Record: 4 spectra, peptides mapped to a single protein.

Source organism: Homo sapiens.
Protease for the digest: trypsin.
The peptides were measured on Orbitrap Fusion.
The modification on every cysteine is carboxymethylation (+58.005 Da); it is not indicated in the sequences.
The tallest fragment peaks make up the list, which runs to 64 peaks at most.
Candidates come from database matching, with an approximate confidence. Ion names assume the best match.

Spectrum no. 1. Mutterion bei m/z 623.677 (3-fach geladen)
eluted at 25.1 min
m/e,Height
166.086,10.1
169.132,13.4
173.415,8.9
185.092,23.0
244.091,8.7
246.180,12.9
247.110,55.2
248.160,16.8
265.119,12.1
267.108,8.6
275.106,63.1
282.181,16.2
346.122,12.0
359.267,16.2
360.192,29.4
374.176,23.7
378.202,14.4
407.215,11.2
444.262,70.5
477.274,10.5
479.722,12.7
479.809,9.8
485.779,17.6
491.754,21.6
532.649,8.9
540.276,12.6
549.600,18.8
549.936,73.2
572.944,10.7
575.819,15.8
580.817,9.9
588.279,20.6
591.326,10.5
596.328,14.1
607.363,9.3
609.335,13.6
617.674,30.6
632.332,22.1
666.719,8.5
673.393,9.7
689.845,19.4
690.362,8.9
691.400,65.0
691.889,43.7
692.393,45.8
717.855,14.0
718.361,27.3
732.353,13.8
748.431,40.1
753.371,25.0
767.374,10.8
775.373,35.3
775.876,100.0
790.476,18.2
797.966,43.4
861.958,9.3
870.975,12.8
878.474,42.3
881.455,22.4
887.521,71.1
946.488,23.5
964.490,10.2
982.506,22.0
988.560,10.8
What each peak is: {"248.160": "y2 +TK", "691.400": "y6", "790.476": "y7 +V", "887.521": "y8 +P", "444.262": "y8++", "988.560": "y9 +T", "691.889": "y12++ +HEK", "748.431": "y13++ +L", "797.966": "y14++ +V", "878.474": "y15++ +C", "275.106": "b2 +LC", "374.176": "b3 +V", "753.371": "b6 +LHE", "881.455": "b7 +K", "982.506": "b8 +T", "491.754": "b8++", "540.276": "b9++ +P", "861.958": "b15++", "673.393": "y6-H2O", "485.779": "y9-H2O++", "964.490": "b8-H2O", "580.817": "b10-H2O++", "247.110": "a2", "617.674": "prec-H2O+++", "267.108": "HE internal", "692.393": "y12++ 13C"}
Proposed sequence: LCVLHEKTPVSEKVTK (0.99)

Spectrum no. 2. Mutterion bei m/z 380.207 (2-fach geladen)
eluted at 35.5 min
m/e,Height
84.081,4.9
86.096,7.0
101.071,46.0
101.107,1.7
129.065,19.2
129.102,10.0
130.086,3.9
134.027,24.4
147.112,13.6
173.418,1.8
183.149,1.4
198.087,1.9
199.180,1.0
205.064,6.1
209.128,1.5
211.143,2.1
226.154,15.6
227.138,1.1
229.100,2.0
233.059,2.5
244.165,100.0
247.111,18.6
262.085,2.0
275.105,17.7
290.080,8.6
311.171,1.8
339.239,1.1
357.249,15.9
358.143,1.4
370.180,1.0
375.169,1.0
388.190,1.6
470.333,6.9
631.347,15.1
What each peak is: {"147.112": "y1 +K", "244.165": "y2 +P", "357.249": "y3 +L", "470.333": "y4 +L", "631.347": "y5 +C", "129.065": "b2 +GA", "290.080": "b3 +C", "129.102": "y1-H2O", "130.086": "y1-NH3", "226.154": "y2-H2O", "227.138": "y2-NH3", "339.239": "y3-H2O", "101.071": "a2", "262.085": "a3", "183.149": "LP-CO internal", "205.064": "AC-CO internal", "211.143": "LP internal", "233.059": "AC internal", "247.111": "CL-CO internal", "275.105": "CL internal", "388.190": "CLL internal", "84.081": "immonium K-NH3", "86.096": "immonium L/I", "101.107": "immonium K"}
Proposed sequence: GACLLPK (0.99)

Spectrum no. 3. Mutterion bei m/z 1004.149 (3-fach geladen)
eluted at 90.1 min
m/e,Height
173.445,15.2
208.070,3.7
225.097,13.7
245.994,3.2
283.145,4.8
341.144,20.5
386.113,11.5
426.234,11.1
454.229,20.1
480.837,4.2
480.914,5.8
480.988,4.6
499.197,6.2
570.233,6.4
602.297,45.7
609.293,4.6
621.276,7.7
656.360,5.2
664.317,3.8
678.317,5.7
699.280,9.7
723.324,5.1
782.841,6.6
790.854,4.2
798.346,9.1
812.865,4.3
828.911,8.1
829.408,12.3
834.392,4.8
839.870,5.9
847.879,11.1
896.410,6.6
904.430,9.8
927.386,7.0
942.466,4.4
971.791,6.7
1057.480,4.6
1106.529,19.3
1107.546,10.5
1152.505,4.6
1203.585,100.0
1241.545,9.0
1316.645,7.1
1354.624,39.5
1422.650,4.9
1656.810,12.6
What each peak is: {"609.293": "y5", "896.410": "y8 +TAD", "1106.529": "y10 +PL", "1203.585": "y11 +P", "602.297": "y11++", "1656.810": "y15", "828.911": "y15++", "225.097": "b2 +SH", "386.113": "b3 +C", "499.197": "b4 +I", "570.233": "b5 +A", "699.280": "b6 +E", "798.346": "b7 +V", "927.386": "b8 +E", "1241.545": "b11 +KDA", "621.276": "b11++", "1354.624": "b12 +I", "790.854": "b14++ +PE", "847.879": "b15++ +N", "904.430": "b16++ +L", "1152.505": "b10-H2O", "341.144": "PEN internal", "454.229": "IPEN internal", "829.408": "y15++ 13C"}
Proposed sequence: SHCIAEVEKDAIPENLPPLTADFAEDK (0.99)

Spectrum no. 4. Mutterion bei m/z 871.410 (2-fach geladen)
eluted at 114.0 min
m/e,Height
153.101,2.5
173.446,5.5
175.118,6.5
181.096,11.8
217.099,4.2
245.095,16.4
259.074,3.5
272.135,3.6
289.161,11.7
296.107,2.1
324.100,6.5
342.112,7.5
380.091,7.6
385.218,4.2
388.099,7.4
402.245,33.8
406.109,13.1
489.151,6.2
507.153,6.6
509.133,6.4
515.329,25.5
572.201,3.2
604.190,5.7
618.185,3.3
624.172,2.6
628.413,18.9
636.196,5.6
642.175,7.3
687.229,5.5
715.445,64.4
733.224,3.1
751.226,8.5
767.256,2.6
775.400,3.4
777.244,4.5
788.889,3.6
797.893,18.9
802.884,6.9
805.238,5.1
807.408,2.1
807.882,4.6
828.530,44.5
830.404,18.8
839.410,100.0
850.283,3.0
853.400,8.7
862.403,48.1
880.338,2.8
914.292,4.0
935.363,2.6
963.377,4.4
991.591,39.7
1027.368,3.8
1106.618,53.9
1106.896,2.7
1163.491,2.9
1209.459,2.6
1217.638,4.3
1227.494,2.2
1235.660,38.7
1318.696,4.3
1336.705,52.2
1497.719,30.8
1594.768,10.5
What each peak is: {"175.118": "y1 +R", "289.161": "y2 +N", "402.245": "y3 +L", "515.329": "y4 +I", "628.413": "y5 +L", "715.445": "y6 +S", "828.530": "y7 +L", "991.591": "y8 +Y", "1106.618": "y9 +D", "1235.660": "y10 +E", "1336.705": "y11 +T", "1497.719": "y12 +C", "1594.768": "y13 +P", "797.893": "y13++", "245.095": "b2 +M(+15.99)P", "406.109": "b3 +C", "507.153": "b4 +T", "636.196": "b5 +E", "751.226": "b6 +D", "914.292": "b7 +Y", "1027.368": "b8 +L", "1227.494": "b10 +SL", "272.135": "y2-NH3", "385.218": "y3-NH3", "1217.638": "y10-H2O", "1318.696": "y11-H2O", "788.889": "y13-H2O++", "181.096": "b2-CH4SO", "342.112": "b3-CH4SO", "388.099": "b3-H2O", "489.151": "b4-H2O", "572.201": "b5-CH4SO", "618.185": "b5-H2O", "687.229": "b6-CH4SO", "963.377": "b8-CH4SO", "1163.491": "b10-CH4SO", "217.099": "a2", "839.410": "prec-CH4SO++", "862.403": "prec-H2O++", "259.074": "PC internal", "604.190": "PCTED internal", "767.256": "PCTEDY internal"}
Proposed sequence: M(+15.99)PCTEDYLSLILNR (0.99)

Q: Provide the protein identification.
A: Albumin (ALB, P02769, Bos taurus).

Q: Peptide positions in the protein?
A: GACLLPK (198-204), SHCIAEVEKDAIPENLPPLTADFAEDK (310-336), MPCTEDYLSLILNR (469-482), LCVLHEKTPVSEKVTK (483-498).

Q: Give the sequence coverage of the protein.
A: 64 of the 607 residues, or 11%.